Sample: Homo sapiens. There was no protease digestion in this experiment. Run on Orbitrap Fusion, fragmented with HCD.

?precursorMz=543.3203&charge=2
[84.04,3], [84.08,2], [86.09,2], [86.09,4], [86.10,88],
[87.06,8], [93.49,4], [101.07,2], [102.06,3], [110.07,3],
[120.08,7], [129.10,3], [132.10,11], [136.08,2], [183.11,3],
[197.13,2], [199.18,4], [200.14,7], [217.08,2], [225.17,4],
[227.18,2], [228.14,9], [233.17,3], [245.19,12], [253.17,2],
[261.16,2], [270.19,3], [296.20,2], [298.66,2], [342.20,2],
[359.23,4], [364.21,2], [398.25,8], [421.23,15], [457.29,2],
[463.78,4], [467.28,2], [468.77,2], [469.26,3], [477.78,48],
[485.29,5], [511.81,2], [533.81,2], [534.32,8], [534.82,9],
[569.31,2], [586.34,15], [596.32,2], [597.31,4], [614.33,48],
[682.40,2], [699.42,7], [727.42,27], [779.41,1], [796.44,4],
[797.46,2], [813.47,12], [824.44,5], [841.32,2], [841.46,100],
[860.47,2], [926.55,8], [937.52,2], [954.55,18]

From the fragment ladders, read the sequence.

The precursor at m/z 543.3203 with charge 2+ has a neutral mass of 1084.626 Da.

Reading from the C-terminal end, the y series starts at water plus a proton (19.018):
y1 132.10: +113.08 = L/I
y2 245.19: +113.09 = L/I
y3 359.23: +114.04 = N
From the end of the y ladder to the whole peptide (MH+): 726.40 = a gap (residues unknown)

b ladder as read from the N-terminus, with a proton (1.007) as the base:
b2 270.19: +269.18 = a gap, perhaps L/I + R
b3 398.25: +128.06 = Q
b4 485.29: +87.04 = S
b5 614.33: +129.04 = E
b6 727.42: +113.09 = L/I
b7 841.46: +114.04 = N
b8 954.55: +113.09 = L/I
Step from the last b ion to MH+ less water: 113.07 = L/I

Reading, N- to C-terminus: <269.18>QSELNLL (unresolved stretches are given as masses). Read L as L or I.

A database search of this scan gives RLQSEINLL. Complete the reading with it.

The gap of 269.18 is RL, calculated 269.185.
Total: 1084.624 Da calculated, 1084.626 Da from the precursor.

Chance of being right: 0.99
Peak annotations: 84.04 is imm E-H2O, 86.10 is imm L/I, 87.06 is imm N, 101.07 is imm Q, 102.06 is imm E, 132.10 is y_1, 200.14 is int(IN-CO), 217.08 is int(SE), 227.18 is y_2-H2O, 228.14 is int(IN), 245.19 is y_2, 253.17 is b_2-NH3, 270.19 is b_2, 298.66 is b_5-H2O++, 342.20 is y_3-NH3, 359.23 is y_3, 364.21 is b_6++, 398.25 is b_3, 421.23 is b_7++, 457.29 is a_4, 467.28 is b_4-H2O, 468.77 is b_8-H2O++, 469.26 is b_8-NH3++, 477.78 is b_8++, 485.29 is b_4, 534.32 is precursor-H2O++, 534.82 is precursor-NH3++, 586.34 is a_5, 596.32 is b_5-H2O, 597.31 is b_5-NH3, 614.33 is b_5, 699.42 is a_6, 727.42 is b_6, 813.47 is a_7, 824.44 is b_7-NH3, 841.46 is b_7, 926.55 is a_8, 937.52 is b_8-NH3, 954.55 is b_8